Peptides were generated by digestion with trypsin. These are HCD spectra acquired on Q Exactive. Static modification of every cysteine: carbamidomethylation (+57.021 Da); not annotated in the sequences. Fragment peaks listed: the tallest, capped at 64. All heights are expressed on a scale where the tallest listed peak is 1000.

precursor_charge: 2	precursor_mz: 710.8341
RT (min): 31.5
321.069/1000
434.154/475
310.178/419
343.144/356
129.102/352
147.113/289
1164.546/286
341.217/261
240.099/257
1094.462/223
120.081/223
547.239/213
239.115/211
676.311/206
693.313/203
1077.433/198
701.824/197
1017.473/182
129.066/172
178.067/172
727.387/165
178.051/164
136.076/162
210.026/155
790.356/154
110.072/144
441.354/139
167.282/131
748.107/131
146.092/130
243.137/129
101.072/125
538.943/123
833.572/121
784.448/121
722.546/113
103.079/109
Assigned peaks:
y1+ 147.113
y2+ 310.178
y5+ 676.311
y6+ 790.356
y8+ 1017.473
y9+ 1164.546
y1-H2O+ 129.102
b2-H2O+ 239.115
b2-NH3+ 240.099
b9-NH3+ 1094.462
b9-H2O++ 547.239
a1+ 101.072
precursor-H2O++ 701.824
immonium H 110.072
immonium F 120.081
immonium Y 136.076
Possible sequences:
- QQFNLNHNDYK | very strong
Modifications: none; Chemical formula: C62H89N19O20; Theoretical neutral mass: 1419.6531 Da; Error: +0.4 ppm; Matched intensity: 44%; Bond coverage: 6 of 10; Measured neutral mass: 1419.654 Da; Order not fixed by the main ion series: N4-L5, H7-D9